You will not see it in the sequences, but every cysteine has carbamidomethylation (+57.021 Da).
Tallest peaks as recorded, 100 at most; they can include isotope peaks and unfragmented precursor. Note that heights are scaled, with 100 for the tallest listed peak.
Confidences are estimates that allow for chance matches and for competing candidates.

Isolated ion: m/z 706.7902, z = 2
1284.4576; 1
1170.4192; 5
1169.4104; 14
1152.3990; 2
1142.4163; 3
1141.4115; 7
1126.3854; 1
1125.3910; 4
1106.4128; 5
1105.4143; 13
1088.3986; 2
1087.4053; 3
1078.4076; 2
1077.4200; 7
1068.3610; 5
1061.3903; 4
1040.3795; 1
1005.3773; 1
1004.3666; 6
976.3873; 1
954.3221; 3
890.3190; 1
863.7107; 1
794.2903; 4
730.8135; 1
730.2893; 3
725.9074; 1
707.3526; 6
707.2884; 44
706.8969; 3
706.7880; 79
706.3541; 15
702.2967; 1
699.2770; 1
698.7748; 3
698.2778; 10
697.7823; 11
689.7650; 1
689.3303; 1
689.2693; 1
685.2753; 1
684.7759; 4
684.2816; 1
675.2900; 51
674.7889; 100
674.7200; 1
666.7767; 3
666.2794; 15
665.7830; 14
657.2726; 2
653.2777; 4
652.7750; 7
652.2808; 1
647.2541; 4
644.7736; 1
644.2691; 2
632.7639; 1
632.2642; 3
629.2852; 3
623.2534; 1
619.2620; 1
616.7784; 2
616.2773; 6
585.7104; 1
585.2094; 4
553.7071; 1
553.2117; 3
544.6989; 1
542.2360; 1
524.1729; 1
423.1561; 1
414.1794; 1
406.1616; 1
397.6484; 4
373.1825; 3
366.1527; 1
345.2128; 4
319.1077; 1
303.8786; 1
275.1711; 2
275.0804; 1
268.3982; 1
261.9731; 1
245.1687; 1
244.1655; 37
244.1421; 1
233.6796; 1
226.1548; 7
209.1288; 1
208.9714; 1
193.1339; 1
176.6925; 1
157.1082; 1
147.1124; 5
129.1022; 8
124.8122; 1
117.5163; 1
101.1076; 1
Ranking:
* RSECNM[Oxidation]CNTPK, almost certain
PTMs: oxidation on M6
Formula: C52H89N19O21S3
Monoisotopic mass: 1411.5643 Da
Explained intensity: 75%
Bond coverage: 8 of 10
Protein match: Zinc finger Ran-binding domain-containing protein 2 (ZRANB2, O95218)
Location: 82-92
Observed mass: 1411.566 Da
Order taken from the database: R1-S2, C4-N5
Matched peaks:
147.1124,y1
244.1655,y2
345.2128,y3
244.1421,b2
373.1825,b3
647.2541,b5
794.2903,b6
397.6484,b6++
954.3221,b7
1068.3610,b8
1169.4104,b9
585.2094,b9++
129.1022,y1-H2O
226.1548,y2-H2O
730.2893,b6-CH4SO
890.3190,b7-CH4SO
1004.3666,b8-CH4SO
1105.4143,b9-CH4SO
619.2620,a5
1141.4115,a9
674.7889,parent-CH4SO++
697.7823,parent-H2O++
706.7880,parent++
101.1076,Imm-K
245.1687,y2 isotope
585.7104,b9++ isotope
675.2900,parent-CH4SO++ isotope
698.2778,parent-H2O++ isotope
698.7748,parent-H2O++ 2nd isotope
699.2770,parent-H2O++ 3rd isotope
707.2884,parent++ isotope
1005.3773,b8-CH4SO isotope
1106.4128,b9-CH4SO isotope
1142.4163,a9 isotope
1170.4192,b9 isotope

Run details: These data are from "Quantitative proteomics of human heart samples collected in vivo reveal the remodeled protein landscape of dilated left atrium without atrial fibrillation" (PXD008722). organism=Homo sapiens. Experimental condition: material: right atrium biopsy; clinical group: mitral valve regurgitation; fraction: 8. The digestion used trypsin. Fragment spectra were generated by HCD and measured on Q Exactive.